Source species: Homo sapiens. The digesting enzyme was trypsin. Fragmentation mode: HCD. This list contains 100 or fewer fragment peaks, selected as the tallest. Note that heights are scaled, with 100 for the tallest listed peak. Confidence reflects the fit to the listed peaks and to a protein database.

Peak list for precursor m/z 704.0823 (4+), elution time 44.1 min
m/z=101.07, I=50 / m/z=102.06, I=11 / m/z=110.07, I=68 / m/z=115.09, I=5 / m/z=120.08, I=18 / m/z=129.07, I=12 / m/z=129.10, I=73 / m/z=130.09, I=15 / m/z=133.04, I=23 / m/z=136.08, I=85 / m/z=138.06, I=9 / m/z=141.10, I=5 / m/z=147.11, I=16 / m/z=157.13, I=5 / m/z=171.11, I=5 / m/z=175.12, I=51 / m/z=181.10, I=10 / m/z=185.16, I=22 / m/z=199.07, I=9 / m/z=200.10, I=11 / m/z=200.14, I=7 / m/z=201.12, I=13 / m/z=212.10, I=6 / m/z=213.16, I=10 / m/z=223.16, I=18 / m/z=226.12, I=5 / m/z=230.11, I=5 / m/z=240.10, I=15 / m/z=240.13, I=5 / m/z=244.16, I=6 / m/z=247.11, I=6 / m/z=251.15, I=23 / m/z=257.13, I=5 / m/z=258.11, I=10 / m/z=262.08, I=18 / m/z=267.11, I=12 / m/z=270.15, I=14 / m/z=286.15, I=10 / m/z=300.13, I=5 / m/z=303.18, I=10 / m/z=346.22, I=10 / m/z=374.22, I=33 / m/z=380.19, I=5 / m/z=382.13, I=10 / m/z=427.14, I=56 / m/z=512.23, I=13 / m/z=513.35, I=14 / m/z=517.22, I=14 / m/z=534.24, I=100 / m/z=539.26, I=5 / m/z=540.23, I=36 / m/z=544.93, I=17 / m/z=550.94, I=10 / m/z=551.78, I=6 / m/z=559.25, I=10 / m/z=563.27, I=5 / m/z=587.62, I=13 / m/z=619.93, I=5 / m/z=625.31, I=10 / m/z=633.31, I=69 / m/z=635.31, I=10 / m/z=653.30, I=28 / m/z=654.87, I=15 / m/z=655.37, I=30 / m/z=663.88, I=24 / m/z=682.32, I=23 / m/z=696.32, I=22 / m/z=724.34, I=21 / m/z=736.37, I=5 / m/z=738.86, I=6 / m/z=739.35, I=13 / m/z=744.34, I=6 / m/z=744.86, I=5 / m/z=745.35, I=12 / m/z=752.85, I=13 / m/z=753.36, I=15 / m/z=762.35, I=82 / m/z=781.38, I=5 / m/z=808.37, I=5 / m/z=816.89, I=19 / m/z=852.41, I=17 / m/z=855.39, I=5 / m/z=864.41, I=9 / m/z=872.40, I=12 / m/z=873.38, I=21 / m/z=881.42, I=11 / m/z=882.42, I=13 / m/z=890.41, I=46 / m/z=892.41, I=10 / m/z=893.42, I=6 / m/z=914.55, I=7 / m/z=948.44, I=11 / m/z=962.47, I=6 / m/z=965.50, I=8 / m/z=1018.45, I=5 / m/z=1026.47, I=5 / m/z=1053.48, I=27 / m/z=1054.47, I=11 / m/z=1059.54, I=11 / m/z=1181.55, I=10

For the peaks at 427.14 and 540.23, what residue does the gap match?
The observed gap, 113.09, agrees with the residue mass of leucine or isoleucine (L/I), 113.08.

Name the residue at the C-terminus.
Arginine, symbol R.

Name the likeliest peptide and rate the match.
C[+57.0215]EHLLASAKDEHLQQYQEVC[+57.0215]AQR, almost certain, 99%

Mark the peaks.
175.12 is y1 +R | 303.18 is y2 +Q | 374.22 is y3 +A | 534.24 is y4 +C[+57.0215] | 633.31 is y5 +V | 762.35 is y6 +E | 890.41 is y7 +Q | 1053.48 is y8 +Y | 1181.55 is y9 +Q | 427.14 is b3 +C[+57.0215]EH | 540.23 is b4 +L | 653.30 is b5 +L | 724.34 is b6 +A | 882.42 is b8 +SA | 563.27 is b10++ +KD | 696.32 is b12++ +EH | 752.85 is b13++ +L | 816.89 is b14++ +Q | 544.93 is b14+++ | 587.62 is b15+++ +Q | 1026.47 is b17++ +YQ | 286.15 is y2-NH3 | 517.22 is y4-NH3 | 744.34 is y6-H2O | 872.40 is y7-H2O | 873.38 is y7-NH3 | 864.41 is b8-H2O | 808.37 is b14-NH3++ | 133.04 is a1 | 262.08 is a2 | 512.23 is a4 | 625.31 is a5 | 200.10 is internal-AQ | 200.14 is internal-AK | 212.10 is internal-ASA-H2O | 223.16 is internal-HL-CO | 230.11 is internal-ASA | 240.10 is internal-QE-H2O | 251.15 is internal-HL | 257.13 is internal-QQ | 258.11 is internal-QE | 267.11 is internal-EH | 380.19 is internal-EHL | 382.13 is internal-DEH | 101.07 is imm. Q | 102.06 is imm. E | 110.07 is imm. H | 136.08 is imm. Y | 753.36 is b13++ isotope